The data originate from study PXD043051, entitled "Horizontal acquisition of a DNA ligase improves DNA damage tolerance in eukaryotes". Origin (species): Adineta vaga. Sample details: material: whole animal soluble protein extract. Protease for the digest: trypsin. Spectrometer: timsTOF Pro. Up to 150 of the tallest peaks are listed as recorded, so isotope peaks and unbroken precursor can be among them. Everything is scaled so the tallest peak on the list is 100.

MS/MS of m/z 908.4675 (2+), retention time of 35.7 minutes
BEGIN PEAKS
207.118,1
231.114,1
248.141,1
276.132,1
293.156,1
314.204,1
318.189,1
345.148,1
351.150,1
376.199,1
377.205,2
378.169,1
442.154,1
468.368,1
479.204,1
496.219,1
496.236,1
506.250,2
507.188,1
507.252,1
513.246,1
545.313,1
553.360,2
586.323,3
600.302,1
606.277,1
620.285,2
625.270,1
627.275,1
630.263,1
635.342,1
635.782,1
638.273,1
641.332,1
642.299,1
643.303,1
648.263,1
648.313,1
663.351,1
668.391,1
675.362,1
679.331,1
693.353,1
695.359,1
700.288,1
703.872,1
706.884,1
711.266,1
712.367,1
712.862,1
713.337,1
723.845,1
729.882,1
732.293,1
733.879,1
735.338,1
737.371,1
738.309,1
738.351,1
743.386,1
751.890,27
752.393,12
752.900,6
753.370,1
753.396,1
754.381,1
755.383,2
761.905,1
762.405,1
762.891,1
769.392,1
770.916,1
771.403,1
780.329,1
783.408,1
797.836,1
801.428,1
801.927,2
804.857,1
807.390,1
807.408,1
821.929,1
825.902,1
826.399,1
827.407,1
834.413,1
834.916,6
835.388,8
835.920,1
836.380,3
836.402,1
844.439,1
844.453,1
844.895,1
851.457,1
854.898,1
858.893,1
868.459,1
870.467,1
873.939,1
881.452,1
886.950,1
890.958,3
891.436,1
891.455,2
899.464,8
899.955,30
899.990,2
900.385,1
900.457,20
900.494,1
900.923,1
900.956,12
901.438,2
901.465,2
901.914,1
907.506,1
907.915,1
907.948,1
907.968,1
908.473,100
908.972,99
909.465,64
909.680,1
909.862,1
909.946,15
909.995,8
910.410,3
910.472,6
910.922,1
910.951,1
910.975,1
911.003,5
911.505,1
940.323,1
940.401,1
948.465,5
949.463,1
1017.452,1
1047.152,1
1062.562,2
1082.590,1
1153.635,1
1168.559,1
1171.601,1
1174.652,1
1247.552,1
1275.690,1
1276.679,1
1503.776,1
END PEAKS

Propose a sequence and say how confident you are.
QFQHTLLLTNNETEK - 0.99

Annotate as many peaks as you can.
y3 = 377.205, y4 = 506.250, y5 = 620.285, y7 = 835.388, y8 = 948.465, y10 = 1174.652, y11 = 1275.690, y12(2+) = 706.884, y13(2+) = 770.916, y14(2+) = 844.439, b2 = 276.132, b5 = 642.299, b6 = 755.383, b7 = 868.459, b9 = 1082.590, y13-H2O(2+) = 761.905, b5-NH3 = 625.270, b6-H2O = 737.371, b6-NH3 = 738.351, b7-NH3 = 851.457, a2 = 248.141, a3 = 376.199, prec-H2O(2+) = 899.464, prec-NH3(2+) = 899.955, prec(2+) = 908.473, y4+i = 507.252, y13-H2O(2+)+i = 762.405, prec-NH3(2+)+i = 900.457, prec-NH3(2+)+2i = 900.956, prec-NH3(2+)+3i = 901.465, prec(2+)+i = 908.972, prec(2+)+2i = 909.465, y8+i = 949.463

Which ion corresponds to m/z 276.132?
m/z: 276.132 | Ion: b2 | Description: the first 2 residues (QF), charge 1+

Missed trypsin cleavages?
Count: 0.

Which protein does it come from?
non-specific serine/threonine protein kinase (EDS130_LOCUS19620, A0A814NLU8, Adineta ricciae), residues 1048 to 1062; the same sequence is also encoded elsewhere (other genes: 2).

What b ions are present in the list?
b2, b5, b6, b7 and b9.